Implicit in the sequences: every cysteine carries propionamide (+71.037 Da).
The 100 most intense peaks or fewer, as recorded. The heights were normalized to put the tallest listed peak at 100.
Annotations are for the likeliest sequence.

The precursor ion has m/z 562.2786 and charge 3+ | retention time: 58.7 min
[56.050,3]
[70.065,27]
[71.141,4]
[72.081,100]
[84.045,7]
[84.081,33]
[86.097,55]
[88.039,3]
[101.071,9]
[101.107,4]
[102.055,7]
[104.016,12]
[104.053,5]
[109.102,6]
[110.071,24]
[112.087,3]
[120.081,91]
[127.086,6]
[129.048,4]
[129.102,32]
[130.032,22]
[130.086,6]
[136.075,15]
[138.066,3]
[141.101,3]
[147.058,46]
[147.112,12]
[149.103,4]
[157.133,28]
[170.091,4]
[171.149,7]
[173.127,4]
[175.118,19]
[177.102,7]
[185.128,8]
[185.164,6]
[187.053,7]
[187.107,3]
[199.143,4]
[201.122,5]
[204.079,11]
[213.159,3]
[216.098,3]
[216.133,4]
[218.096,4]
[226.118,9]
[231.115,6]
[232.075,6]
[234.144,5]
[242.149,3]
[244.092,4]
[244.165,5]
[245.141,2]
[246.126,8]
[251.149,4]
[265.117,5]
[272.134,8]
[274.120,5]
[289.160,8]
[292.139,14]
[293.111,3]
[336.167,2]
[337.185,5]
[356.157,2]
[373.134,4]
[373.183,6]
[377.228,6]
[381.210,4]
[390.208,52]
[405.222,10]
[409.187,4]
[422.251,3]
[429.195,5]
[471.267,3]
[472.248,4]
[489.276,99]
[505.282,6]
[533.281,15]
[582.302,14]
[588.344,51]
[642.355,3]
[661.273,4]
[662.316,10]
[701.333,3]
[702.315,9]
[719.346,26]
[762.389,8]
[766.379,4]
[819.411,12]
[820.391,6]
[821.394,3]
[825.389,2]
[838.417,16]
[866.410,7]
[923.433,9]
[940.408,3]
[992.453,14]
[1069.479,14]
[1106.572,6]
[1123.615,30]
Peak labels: 72.08 immonium V | 489.28 y_4 | 120.08 immonium F | 86.10 immonium L/I | 390.21 y_3 | 588.34 y_5 | 70.07 immonium P | 719.35 b_7 | 110.07 immonium H | 175.12 y_1 | 838.42 a_8 | 533.28 b_5 | 292.14 b_3 | 819.41 y_7 | 204.08 int(GC-CO) | 405.22 b_4 | 662.32 b_6 | 923.43 b_9 | 702.32 b_7-NH3 | 101.07 immonium Q | 762.39 y_6 | 246.13 int(CV-CO) | 289.16 y_2 | 272.13 y_2-NH3 | 866.41 b_8 | 102.06 immonium E | 84.05 immonium E-H2O | 171.15 int(VV-CO) | 505.28 a_5 | 373.18 y_3-NH3 | 232.08 int(GC) | 127.09 a_2 | 377.23 a_4 | 274.12 int(CV) | 201.12 int(VT) | 472.25 y_4-NH3 | 173.13 int(VT-CO) | 251.15 int(HL) | 199.14 int(VV) | 242.15 int(LQ) | 216.10 int(TN) | 112.09 immonium R-NH3 | 471.27 y_4-H2O | 701.33 b_7-H2O | 245.14 y_4^2
Potential peptides:
  PGHLQEGFGCVVTNR: high, 99%
Modified residues: only the fixed ones; Chemical formula: C72H113N23O22S; Precursor error: -0.7 ppm; Source protein: SERPINE1 mRNA-binding protein 1 (SERBP1, Q8NC51); Position in protein: 2-16; Measured neutral mass: 1683.814 Da; Stretches of unproven order: P1-H3

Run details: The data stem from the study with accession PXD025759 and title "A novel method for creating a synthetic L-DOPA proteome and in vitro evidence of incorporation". Taxonomy: Homo sapiens. Protein cleavage by trypsin. Analysis was carried out on Q Exactive.